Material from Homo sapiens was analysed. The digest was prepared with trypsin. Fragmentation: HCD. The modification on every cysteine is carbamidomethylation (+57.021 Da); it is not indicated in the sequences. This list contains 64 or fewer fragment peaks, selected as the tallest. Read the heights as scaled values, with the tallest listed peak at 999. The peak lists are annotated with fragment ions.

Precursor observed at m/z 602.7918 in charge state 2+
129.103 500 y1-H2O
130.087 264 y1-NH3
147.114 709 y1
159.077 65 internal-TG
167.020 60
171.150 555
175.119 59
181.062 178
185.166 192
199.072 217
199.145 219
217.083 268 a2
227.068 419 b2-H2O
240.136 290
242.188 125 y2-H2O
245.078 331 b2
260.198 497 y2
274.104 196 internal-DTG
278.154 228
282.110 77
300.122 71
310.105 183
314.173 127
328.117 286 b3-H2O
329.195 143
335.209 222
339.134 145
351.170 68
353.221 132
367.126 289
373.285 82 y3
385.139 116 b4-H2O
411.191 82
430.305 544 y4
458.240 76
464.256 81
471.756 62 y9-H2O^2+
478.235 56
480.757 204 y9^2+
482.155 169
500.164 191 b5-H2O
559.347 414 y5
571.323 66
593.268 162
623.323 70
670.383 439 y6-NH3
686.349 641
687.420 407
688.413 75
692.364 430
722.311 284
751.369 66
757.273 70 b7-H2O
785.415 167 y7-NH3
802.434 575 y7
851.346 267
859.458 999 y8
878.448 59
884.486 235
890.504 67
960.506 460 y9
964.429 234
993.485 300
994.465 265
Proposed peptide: EDTGDQQ[Deamidated]GLLK (prob. 98%)
Share of listed intensity explained: 51% | Backbone bonds with an ion: 8 of 10 | Protein: Chromatin assembly factor 1 subunit A (CHAF1A, Q13111) | Taxon: Homo sapiens | Observed mass: 1203.569 Da